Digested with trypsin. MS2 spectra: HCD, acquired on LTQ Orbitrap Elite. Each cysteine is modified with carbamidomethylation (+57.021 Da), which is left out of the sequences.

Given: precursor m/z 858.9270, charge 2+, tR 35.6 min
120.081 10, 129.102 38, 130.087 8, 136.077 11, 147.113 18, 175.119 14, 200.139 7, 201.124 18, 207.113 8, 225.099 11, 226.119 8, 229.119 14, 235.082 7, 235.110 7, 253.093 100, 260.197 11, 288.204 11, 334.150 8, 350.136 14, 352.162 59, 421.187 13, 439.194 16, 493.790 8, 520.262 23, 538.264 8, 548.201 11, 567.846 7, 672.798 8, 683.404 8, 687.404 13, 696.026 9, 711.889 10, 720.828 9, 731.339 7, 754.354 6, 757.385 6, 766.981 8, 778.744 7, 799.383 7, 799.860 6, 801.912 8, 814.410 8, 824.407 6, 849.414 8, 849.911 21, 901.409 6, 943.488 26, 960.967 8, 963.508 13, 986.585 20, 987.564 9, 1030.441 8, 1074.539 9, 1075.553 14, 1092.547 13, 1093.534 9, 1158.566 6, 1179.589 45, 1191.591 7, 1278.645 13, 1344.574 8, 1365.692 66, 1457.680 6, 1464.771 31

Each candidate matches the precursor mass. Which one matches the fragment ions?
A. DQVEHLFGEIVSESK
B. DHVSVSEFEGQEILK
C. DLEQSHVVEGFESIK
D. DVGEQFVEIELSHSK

B, which is DHVSVSEFEGQEILK. Per candidate, the matched b and y ions number 1 for A, 17 for B, 4 for C and 1 for D.

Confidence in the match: 99%
Peak assignments: b2 = 253.093, y12 = 1365.692, b3 = 352.162, y10 = 1179.589, y1-H2O = 129.102, y13 = 1464.771, precursor-H2O++ = 849.911, y1 = 147.113, b4 = 439.194, y11 = 1278.645, y8 = 963.508, y6 = 687.404, y9 = 1092.547, b4-H2O = 421.187, a2 = 225.099, y2 = 260.197, F immonium = 120.081, y9-H2O = 1074.539, b13-NH3++ = 720.828, b9 = 1030.441, b12++ = 672.798, y1-NH3 = 130.087, b12 = 1344.574, b5 = 538.264, b3-H2O = 334.150, b2-H2O = 235.082, b8 = 901.409